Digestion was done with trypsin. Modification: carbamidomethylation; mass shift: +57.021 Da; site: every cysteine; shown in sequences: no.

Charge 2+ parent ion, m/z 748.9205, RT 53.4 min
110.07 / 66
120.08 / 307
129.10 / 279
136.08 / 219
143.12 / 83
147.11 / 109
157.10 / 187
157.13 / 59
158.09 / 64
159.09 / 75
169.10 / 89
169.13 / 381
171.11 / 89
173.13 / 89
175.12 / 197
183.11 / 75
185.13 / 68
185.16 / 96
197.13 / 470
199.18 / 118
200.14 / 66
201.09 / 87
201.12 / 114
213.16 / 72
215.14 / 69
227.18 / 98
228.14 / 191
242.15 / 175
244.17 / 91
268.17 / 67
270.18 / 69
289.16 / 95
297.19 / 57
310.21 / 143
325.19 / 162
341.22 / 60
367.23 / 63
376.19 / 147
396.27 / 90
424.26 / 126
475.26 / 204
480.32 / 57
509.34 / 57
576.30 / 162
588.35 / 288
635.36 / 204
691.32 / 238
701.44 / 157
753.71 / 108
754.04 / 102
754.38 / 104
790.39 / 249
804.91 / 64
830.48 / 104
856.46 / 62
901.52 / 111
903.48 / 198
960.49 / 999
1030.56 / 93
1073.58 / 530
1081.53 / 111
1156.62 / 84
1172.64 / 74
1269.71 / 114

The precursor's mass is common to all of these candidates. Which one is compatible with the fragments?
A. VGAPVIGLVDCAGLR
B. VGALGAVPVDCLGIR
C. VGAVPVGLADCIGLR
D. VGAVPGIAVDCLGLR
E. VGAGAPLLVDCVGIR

VGAPVIGLVDCAGLR, labeled A. b and y ions matched in the spectrum: 14 for A, 7 for B, 7 for C, 8 for D and 5 for E.

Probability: 0.90
Peak labels: 129.10 is a2; 143.12 is internal IG-CO; 157.10 is b2; 158.09 is y1-NH3; 169.10 is internal AP; 169.13 is internal PV-CO; 171.11 is internal IG; 175.12 is y1; 185.16 is internal VI-CO; 197.13 is internal PV; 200.14 is a3; 213.16 is internal VI; 228.14 is b3; 242.15 is internal AGL; 268.17 is internal APV; 270.18 is internal VIG; 297.19 is a4; 310.21 is internal PVI; 325.19 is b4; 367.23 is internal PVIG; 424.26 is b5; 480.32 is internal PVIGL; 576.30 is y5; 635.36 is y12^2; 691.32 is y6; 790.39 is y7; 903.48 is y8; 960.49 is y9; 1073.58 is y10; 1172.64 is y11; 1269.71 is y12